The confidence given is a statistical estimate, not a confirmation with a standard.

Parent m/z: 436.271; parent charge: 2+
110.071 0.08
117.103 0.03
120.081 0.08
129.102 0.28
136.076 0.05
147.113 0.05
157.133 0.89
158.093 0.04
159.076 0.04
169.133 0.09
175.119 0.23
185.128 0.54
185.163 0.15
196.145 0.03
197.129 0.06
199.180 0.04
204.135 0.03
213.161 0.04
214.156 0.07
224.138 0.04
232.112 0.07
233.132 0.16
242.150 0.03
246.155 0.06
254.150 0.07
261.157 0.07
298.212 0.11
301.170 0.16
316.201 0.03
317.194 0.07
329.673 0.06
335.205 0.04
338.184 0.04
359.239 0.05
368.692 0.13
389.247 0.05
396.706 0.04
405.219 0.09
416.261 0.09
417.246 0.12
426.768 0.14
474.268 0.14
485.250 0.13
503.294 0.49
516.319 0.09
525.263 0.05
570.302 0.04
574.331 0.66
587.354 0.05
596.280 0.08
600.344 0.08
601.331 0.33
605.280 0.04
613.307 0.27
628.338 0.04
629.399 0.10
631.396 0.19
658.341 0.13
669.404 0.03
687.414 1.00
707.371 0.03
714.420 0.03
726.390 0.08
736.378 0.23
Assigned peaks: 175.119 = y1; 246.155 = y2; 317.194 = y3; 416.261 = y4; 503.294 = y5; 574.331 = y6; 687.414 = y7; 185.128 = b2; 298.212 = b3; 158.093 = y1-NH3; 669.404 = y7-H2O; 335.205 = y7-H2O 2+; 157.133 = a2; 159.076 = int AS; 242.150 = int VAA
Sequences that fit:
#1 AILASVAAR: 99%
Modified residues: none; Formula: C38H70N12O11; Calculated mass: 870.5287 Da; Share of listed intensity explained: 49%; Bonds covered: 7 of 8; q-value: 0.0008; Order not fixed by the main ion series: A1-I2

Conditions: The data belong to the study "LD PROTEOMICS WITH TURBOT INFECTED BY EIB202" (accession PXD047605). The sample was prepared from Scophthalmus maximus. Sample details: material: liver lipid droplets; time: 48 hours post-injection; treatment: PBS injection (control). Protein cleavage by trypsin. Spectra from Q Exactive HF, fragmentation method HCD.